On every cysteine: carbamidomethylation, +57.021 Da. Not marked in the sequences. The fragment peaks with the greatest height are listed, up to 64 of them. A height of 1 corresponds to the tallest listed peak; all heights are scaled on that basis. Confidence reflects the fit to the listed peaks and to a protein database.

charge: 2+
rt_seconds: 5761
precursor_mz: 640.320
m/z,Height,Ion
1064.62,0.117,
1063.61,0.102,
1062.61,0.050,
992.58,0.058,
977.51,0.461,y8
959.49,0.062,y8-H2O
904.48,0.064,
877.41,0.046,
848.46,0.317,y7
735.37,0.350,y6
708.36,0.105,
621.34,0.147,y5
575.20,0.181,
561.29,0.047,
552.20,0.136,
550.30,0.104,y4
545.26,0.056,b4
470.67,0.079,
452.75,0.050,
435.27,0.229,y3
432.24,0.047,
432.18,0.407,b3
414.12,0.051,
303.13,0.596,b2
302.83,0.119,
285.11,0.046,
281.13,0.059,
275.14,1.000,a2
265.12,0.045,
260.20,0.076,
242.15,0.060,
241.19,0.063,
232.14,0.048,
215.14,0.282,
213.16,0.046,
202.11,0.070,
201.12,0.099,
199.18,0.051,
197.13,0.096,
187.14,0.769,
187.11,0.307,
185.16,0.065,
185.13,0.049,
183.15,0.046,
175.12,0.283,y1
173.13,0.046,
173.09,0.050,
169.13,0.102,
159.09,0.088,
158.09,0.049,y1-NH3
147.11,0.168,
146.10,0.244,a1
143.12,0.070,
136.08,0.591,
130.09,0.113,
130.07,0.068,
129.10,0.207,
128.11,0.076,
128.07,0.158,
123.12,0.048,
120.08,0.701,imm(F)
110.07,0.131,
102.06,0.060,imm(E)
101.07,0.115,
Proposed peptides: {"[Delta:H(2)C(2)]-FEELNADLFR": "85%"}
Modifications: an acetaldehyde adduct on the N-terminus; Theoretical neutral mass: 1278.6245 Da; Bonds covered: 7 of 9; Neutral mass: 1278.625 Da

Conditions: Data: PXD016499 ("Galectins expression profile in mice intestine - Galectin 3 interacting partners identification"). The sample comes from Mus musculus. Conditions of this sample: strain: C57BL/6; material: jejunum enterocytes. Protease for the digest: trypsin. Precursor fragmentation: HCD.